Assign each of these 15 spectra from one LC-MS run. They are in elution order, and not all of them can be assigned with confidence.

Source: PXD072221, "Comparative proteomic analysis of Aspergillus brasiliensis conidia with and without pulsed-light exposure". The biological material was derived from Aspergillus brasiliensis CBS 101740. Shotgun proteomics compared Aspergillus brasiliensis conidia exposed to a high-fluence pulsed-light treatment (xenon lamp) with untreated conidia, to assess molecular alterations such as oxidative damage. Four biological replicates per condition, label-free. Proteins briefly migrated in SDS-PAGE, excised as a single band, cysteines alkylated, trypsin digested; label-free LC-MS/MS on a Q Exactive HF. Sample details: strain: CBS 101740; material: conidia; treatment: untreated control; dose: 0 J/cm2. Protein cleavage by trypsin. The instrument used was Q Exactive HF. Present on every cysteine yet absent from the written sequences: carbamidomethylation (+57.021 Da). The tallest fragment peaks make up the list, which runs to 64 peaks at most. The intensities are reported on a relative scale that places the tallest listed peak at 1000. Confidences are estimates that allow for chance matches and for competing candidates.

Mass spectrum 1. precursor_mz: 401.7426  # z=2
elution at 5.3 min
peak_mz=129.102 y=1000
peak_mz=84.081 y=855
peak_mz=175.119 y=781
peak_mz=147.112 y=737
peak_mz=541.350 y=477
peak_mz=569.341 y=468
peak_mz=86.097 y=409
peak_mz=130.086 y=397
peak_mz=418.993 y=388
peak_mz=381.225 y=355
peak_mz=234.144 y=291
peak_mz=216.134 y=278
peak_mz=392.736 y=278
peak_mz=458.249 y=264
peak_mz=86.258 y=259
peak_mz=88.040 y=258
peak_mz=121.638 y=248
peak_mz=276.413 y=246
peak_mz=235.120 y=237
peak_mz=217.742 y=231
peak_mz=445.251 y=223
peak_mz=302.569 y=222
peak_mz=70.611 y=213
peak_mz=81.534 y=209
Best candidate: SKPKQSK, 0.35
Peak identities:
m/z 129.10: y1-H2O+
m/z 84.08: imm K-NH3
m/z 147.11: y1+
m/z 541.35: a5+
m/z 569.34: b5+
m/z 130.09: y1-NH3+
m/z 234.14: y2+
m/z 216.13: b2+
m/z 392.74: precursor-H2O++

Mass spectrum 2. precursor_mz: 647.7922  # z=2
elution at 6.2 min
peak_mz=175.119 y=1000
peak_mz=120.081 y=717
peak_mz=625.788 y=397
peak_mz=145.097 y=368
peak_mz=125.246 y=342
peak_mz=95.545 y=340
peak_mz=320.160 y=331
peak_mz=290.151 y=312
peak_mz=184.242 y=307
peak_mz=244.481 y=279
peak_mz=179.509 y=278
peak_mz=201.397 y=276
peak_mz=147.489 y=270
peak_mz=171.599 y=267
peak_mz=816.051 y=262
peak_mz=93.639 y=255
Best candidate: TAFANNDDRDR, 0.30
Peak identities:
m/z 175.12: y1+
m/z 120.08: imm F
m/z 145.10: a2+
m/z 320.16: b3+
m/z 290.15: y2+

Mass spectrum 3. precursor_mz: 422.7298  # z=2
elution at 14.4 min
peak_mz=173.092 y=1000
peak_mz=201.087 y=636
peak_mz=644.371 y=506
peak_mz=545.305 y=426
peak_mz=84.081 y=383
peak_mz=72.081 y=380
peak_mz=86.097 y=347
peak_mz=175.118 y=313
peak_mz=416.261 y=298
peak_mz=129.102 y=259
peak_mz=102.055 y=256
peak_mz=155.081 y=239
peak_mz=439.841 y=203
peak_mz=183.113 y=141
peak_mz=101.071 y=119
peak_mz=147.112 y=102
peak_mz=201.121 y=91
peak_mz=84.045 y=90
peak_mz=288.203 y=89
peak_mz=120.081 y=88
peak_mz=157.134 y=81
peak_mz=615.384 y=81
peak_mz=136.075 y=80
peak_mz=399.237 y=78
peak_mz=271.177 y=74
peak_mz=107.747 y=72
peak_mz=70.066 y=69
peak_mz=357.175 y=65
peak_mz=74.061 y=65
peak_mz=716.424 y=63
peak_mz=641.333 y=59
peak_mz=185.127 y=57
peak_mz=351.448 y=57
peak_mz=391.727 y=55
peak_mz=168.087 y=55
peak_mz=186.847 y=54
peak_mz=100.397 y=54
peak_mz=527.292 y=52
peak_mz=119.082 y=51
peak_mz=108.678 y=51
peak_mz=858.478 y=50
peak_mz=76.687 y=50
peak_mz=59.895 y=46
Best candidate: AEVEQLR, 0.90
Monoisotopic mass: 843.4450 Da | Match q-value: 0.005
Peak identities:
m/z 173.09: a2+
m/z 201.09: b2+
m/z 644.37: y5+
m/z 545.31: y4+
m/z 72.08: imm V
m/z 86.10: imm L/I
m/z 175.12: y1+
m/z 416.26: y3+
m/z 102.06: imm E
m/z 101.07: imm Q
m/z 84.05: imm E-H2O
m/z 288.20: y2+
m/z 399.24: y3-NH3+
m/z 271.18: y2-NH3+
m/z 357.18: internal-VEQ
m/z 527.29: y4-H2O+

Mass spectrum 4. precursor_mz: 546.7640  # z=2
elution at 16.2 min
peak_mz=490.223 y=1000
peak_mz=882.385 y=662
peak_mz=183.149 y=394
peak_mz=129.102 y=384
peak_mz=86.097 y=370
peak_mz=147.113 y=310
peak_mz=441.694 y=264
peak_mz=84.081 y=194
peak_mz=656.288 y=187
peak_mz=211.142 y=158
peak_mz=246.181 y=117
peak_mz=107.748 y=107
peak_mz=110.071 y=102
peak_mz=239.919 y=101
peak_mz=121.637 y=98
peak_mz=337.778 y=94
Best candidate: LPPEGSSYDK, 0.90
Monoisotopic mass: 1091.5135 Da | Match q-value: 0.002
Peak identities:
m/z 490.22: y9++
m/z 882.39: y8+
m/z 183.15: a2+
m/z 129.10: y1-H2O+
m/z 86.10: imm L/I
m/z 147.11: y1+
m/z 441.69: y8++
m/z 84.08: imm K-NH3
m/z 656.29: y6+
m/z 211.14: b2+

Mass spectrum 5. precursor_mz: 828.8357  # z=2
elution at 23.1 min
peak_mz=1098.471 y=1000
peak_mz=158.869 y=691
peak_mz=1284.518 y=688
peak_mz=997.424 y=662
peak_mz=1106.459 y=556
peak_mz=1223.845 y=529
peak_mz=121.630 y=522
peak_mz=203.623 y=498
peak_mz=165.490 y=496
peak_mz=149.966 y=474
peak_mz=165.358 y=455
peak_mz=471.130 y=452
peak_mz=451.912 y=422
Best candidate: QDEDATDDEYNVSR, 0.60
Peak identities:
m/z 1098.47: y9+
m/z 1284.52: y11+
m/z 997.42: y8+
m/z 471.13: b4-NH3+

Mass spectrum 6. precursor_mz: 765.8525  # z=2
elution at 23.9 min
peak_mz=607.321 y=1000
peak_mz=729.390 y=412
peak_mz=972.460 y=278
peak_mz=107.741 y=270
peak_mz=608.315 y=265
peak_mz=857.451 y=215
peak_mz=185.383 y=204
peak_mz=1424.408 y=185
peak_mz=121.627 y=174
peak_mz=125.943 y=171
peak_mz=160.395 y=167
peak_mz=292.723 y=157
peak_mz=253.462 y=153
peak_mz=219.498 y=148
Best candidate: GASEDVDQPNTLER, 0.60
Peak identities:
m/z 729.39: y6+
m/z 972.46: y8+
m/z 857.45: y7+

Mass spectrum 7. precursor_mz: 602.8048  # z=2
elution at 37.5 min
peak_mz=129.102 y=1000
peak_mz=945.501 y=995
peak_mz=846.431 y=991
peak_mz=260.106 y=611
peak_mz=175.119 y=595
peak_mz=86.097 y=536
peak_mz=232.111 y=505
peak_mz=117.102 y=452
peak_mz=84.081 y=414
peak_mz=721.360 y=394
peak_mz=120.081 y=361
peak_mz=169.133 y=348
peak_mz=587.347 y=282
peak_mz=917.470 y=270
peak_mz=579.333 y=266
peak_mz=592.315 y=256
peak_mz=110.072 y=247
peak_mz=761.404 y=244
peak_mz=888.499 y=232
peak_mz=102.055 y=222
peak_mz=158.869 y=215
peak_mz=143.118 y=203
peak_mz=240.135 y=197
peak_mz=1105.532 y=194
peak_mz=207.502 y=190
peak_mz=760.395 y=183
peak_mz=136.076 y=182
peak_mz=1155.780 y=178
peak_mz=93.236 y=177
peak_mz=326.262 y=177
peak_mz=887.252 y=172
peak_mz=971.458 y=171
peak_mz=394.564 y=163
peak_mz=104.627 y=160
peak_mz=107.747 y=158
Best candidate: VCVGSDAVELR, 0.85
Monoisotopic mass: 1203.5918 Da | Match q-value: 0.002
Peak identities:
m/z 945.50: y9+
m/z 846.43: y8+
m/z 260.11: b2+
m/z 175.12: y1+
m/z 86.10: imm L/I
m/z 232.11: a2+
m/z 587.35: y5+
m/z 102.06: imm E
m/z 1105.53: y10+

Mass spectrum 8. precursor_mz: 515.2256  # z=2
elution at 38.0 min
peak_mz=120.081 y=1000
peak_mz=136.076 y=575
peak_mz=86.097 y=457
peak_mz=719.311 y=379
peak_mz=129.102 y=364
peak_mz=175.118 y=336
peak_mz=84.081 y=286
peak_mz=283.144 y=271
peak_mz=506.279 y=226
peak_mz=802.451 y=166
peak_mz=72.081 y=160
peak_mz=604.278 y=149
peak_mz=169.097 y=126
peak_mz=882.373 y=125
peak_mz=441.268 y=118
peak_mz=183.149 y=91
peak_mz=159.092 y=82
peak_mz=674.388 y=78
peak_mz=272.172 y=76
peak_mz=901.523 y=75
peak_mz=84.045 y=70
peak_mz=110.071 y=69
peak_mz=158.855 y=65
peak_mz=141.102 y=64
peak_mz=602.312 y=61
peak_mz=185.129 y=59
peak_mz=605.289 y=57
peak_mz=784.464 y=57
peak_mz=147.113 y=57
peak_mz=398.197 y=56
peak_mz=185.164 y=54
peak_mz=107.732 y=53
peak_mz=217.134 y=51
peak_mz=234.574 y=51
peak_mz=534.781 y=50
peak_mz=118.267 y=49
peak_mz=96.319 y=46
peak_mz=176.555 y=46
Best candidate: FYDNWER, 0.85
Monoisotopic mass: 1028.4352 Da | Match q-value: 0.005
Peak identities:
m/z 120.08: imm F
m/z 136.08: imm Y
m/z 719.31: y5+
m/z 175.12: y1+
m/z 283.14: a2+
m/z 604.28: y4+
m/z 882.37: y6+
m/z 159.09: imm W
m/z 84.05: imm E-H2O

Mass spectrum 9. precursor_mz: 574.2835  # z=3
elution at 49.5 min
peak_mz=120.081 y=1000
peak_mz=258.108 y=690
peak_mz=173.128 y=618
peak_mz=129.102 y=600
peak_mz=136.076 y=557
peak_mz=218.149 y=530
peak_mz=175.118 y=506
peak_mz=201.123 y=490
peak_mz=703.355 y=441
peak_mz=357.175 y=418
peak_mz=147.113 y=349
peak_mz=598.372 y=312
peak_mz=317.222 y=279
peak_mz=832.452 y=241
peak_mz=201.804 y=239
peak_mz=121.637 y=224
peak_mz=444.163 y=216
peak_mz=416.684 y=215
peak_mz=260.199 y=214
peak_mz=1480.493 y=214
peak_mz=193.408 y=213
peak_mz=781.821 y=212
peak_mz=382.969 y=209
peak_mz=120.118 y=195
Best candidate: no confident match

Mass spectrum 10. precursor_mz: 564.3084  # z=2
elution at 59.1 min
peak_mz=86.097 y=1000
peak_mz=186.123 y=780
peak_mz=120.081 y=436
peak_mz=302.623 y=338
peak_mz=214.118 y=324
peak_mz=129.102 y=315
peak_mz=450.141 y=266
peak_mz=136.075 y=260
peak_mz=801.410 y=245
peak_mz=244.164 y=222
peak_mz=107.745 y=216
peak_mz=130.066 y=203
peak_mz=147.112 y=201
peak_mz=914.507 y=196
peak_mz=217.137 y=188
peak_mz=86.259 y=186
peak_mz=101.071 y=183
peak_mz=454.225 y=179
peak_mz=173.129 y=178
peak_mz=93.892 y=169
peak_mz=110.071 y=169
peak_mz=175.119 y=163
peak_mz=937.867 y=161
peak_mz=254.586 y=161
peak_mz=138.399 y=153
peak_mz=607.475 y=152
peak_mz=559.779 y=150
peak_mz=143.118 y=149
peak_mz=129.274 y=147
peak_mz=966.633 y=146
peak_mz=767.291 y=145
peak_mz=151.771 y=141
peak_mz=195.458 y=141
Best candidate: NVLFSIGSYK, 0.75
Peak identities:
m/z 86.10: imm L/I
m/z 186.12: a2+
m/z 120.08: imm F
m/z 214.12: b2+
m/z 129.10: y1-H2O+
m/z 136.08: imm Y
m/z 801.41: y7+
m/z 147.11: y1+
m/z 914.51: y8+
m/z 454.23: y4+

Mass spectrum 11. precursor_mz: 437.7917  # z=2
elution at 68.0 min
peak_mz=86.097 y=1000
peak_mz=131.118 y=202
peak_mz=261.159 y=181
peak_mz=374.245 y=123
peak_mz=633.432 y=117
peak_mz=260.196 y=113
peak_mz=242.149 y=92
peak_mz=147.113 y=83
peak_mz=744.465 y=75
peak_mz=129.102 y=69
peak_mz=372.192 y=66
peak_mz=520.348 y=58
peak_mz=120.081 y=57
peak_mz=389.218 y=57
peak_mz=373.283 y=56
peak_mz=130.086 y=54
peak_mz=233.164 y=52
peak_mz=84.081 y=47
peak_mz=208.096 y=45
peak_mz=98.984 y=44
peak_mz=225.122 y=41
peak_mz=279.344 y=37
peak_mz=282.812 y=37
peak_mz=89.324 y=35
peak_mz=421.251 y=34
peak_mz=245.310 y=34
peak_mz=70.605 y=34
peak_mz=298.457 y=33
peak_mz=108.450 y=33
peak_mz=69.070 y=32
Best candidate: IQLFLLK, 0.90
Monoisotopic mass: 873.5688 Da | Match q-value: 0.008
Peak identities:
m/z 86.10: imm L/I
m/z 261.16: internal-LF
m/z 374.25: internal-LFL
m/z 633.43: y5+
m/z 260.20: y2+
m/z 242.15: b2+
m/z 147.11: y1+
m/z 744.47: y6-NH3+
m/z 129.10: y1-H2O+
m/z 520.35: y4+
m/z 120.08: imm F
m/z 389.22: internal-QLF
m/z 373.28: y3+
m/z 130.09: y1-NH3+
m/z 233.16: internal-LF-CO
m/z 84.08: imm K-NH3
m/z 225.12: b2-NH3+

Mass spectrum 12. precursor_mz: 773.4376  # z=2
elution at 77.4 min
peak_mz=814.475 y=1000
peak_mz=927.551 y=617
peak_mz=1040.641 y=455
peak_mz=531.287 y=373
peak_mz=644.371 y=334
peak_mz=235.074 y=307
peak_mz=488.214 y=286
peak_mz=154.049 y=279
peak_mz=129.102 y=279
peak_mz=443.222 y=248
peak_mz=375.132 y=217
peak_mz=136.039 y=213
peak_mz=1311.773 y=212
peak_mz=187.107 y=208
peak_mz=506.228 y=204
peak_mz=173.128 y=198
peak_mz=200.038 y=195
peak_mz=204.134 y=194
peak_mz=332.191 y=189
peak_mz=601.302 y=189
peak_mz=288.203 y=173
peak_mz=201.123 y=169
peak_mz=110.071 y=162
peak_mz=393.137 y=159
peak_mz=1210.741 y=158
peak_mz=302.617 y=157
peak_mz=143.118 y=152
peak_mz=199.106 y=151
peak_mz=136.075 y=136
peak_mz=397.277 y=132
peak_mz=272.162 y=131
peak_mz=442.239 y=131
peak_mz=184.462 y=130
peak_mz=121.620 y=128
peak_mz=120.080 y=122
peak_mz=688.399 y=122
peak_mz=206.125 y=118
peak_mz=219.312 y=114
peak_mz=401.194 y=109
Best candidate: not identified

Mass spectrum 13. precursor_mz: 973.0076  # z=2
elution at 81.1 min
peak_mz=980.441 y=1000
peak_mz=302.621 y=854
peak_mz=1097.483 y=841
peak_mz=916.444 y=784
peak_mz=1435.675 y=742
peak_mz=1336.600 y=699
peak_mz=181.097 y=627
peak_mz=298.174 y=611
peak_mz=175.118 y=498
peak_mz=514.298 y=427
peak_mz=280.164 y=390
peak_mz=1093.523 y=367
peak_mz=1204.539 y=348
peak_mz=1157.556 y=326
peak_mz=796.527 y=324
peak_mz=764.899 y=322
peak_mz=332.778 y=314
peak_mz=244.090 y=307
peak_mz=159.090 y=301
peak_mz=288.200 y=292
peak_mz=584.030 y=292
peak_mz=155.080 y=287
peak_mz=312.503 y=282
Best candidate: IVPTVVDQLGDM(+15.99)FPELR, 0.90
Monoisotopic mass: 1944.0026 Da | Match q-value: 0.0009
Peak identities:
m/z 980.44: y8+
m/z 916.44: y8-CH4SO+
m/z 1435.68: y12+
m/z 1336.60: y11+
m/z 298.17: internal-VPT
m/z 175.12: y1+
m/z 514.30: y4+
m/z 280.16: internal-VPT-H2O
m/z 1093.52: y9+
m/z 288.20: y2+

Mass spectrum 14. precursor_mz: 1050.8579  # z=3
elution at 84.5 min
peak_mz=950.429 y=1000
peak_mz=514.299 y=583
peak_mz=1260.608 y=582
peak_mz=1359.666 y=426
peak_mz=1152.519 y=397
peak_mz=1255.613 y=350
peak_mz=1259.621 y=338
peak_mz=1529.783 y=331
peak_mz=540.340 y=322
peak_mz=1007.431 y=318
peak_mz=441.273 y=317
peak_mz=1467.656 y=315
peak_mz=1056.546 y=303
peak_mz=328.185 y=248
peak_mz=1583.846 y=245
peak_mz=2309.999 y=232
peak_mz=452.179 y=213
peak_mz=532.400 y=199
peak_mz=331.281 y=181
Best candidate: unknown

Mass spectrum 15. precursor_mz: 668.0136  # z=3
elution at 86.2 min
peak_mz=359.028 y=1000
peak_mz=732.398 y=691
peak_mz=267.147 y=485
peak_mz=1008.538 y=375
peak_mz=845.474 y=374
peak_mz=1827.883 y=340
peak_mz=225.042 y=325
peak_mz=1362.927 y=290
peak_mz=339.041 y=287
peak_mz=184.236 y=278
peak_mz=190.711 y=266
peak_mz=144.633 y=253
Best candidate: FFDLADALTYIATGAEKR, 0.60
Peak identities:
m/z 732.40: y7+
m/z 267.15: a2+
m/z 1008.54: y9+
m/z 845.47: y8+
m/z 1827.88: b17+